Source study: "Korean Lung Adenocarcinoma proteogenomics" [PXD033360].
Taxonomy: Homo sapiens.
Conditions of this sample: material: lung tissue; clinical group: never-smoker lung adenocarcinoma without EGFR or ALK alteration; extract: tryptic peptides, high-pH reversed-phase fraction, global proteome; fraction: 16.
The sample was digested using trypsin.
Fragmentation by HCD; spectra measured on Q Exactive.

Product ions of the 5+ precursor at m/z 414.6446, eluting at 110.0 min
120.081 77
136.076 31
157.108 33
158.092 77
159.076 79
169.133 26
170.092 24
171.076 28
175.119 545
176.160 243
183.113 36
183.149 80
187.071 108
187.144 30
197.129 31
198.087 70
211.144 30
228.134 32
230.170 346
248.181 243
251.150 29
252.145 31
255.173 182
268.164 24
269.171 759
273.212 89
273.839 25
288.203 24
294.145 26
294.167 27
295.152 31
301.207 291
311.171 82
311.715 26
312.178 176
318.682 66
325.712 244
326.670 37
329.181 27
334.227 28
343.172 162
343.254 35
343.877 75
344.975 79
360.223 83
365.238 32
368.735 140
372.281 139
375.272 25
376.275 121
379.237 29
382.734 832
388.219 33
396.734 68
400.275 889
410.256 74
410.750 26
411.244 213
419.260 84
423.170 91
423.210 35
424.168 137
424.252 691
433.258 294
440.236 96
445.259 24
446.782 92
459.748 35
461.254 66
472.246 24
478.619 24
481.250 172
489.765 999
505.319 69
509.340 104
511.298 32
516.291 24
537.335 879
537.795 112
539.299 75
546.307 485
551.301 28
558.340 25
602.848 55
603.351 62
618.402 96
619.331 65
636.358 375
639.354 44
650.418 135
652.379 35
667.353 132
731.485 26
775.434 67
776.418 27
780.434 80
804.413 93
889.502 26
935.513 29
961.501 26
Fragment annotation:
* 157.108 = y1-H2O
* 158.092 = y1-NH3
* 159.076 = internal-GE-CO
* 169.133 = internal-PV-CO
* 175.119 = y1
* 187.071 = internal-GE
* 197.129 = internal-PV
* 228.134 = internal-LN
* 230.170 = tag ion
* 251.150 = internal-HL
* 269.171 = b3^2
* 273.212 = a1
* 294.167 = y2-H2O
* 295.152 = y2-NH3
* 301.207 = b1
* 311.171 = internal-LNT-H2O
* 312.178 = y2
* 318.682 = y5^2
* 325.712 = b4^2
* 329.181 = internal-LNT
* 343.172 = internal-GER
* 372.281 = a2
* 382.734 = b5^2
* 388.219 = y6-NH3^2
* 396.734 = y6^2
* 400.275 = b2
* 423.210 = y3-NH3
* 424.252 = b6-H2O^2
* 433.258 = b6^2
* 440.236 = y3
* 461.254 = y7^2
* 478.619 = b11^3
* 481.250 = y8-NH3^2
* 489.765 = y8^2
* 509.340 = a3
* 537.335 = b3
* 537.795 = y9-NH3^2
* 539.299 = y4
* 546.307 = y9^2
* 602.848 = y10^2
* 603.351 = y10^2+i
* 619.331 = y5-NH3
* 636.358 = y5
* 650.418 = b4
* 775.434 = y6-NH3
* 961.501 = y8-NH3
Sequences that fit:
* (tmt)-AVHLNTLLGERPVQHR	99%
Mods: a TMT 6/10/11-plex tag on the N-terminus
Elemental formula: C88[13C]4H154N29[15N]O24
Calculated monoisotopic mass: 2068.1857 Da
Cleavages seen: 15 of 15
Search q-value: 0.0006
Protein match: Macrophage-capping protein (CAPG, P40121)
Protein positions: 81-96
Neutral mass: 2068.187 Da
Residues the ladder does not order: none